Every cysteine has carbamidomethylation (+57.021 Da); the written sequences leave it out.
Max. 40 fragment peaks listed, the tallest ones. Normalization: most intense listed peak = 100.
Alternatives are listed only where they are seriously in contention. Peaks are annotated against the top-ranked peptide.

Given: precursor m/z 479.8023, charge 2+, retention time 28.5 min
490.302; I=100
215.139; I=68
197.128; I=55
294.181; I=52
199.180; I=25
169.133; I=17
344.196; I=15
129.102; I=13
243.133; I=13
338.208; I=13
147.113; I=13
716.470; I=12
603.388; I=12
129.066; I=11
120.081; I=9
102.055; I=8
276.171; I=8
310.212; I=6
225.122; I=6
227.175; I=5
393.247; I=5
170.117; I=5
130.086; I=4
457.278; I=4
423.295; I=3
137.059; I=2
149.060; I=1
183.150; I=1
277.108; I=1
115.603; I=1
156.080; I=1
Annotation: y4 (490.302) | a2 (215.139) | int. PV (197.128) | y2 (294.181) | int. IL-CO (199.180) | int. PV-CO (169.133) | int. PVF (344.196) | y1-H2O (129.102) | b2 (243.133) | b3-H2O (338.208) | y1 (147.113) | y6 (716.470) | y5 (603.388) | immonium F (120.081) | a1 (102.055) | y2-H2O (276.171) | int. IPV (310.212) | b2-H2O (225.122) | int. IL (227.175) | y3 (393.247) | y1-NH3 (130.086) | int. IPVF (457.278) | int. LIPV (423.295)
Ranked matches:
#1 EILIPVFK 99%
Modified residues: none
Formula: C48H79N9O11
Precursor mass error: +0.1 ppm
Share of listed intensity explained: 95%
Bond coverage: 6 of 7
Protein match: ATP-citrate synthase (ACLY, P53396)
Residues: 547-554
Precursor neutral mass: 957.590 Da
Residues whose order the peaks leave open: E1-I2

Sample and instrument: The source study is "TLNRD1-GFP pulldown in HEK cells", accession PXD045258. Source organism: Homo sapiens. Conditions of this sample: strain: HEK293T; material: cell lysate; genotype: transient expression of GFP-TLNRD1; treatment: GFP-TLNRD1 bait; medium: DMEM with 10% fetal bovine serum; extract: GFP-Trap pulldown. Digested with trypsin. Instrument = Orbitrap Fusion Lumos; fragmentation = HCD.